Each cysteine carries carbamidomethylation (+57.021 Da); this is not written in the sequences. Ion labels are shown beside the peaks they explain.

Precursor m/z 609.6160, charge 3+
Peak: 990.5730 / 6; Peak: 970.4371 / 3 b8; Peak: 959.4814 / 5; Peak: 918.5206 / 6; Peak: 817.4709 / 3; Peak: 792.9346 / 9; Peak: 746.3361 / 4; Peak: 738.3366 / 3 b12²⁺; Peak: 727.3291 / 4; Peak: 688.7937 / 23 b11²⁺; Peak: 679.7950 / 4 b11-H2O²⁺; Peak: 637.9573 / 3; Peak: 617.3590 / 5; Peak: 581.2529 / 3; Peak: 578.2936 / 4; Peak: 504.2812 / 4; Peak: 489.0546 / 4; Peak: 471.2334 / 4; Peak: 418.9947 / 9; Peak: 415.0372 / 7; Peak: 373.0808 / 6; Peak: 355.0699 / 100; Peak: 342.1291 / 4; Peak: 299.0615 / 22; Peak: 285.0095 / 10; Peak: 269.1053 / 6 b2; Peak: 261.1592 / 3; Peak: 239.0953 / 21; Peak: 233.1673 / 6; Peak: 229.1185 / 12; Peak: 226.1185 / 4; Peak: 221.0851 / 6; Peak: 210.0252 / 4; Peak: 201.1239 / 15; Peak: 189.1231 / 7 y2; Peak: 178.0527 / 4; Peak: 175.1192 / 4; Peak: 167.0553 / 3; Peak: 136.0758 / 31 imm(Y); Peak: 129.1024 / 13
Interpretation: HMLEKEDSYQDVYLG
Estimated confidence: fairly confident
Calculated mass: 1825.8193 Da
Error: +3.8 ppm
Explained intensity: 20%
Backbone bonds with an ion: 5 of 14
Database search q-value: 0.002
Order not shown by the fragments: H1-M2, L3-S8, Y9-D11, L14-G15

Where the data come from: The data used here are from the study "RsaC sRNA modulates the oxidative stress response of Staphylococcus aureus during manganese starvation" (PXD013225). The sample under study is from Staphylococcus aureus. Conditions of this sample: material: cytoplasmic proteins; method: label-free nanoLC-MS/MS. For digestion, trypsin was used.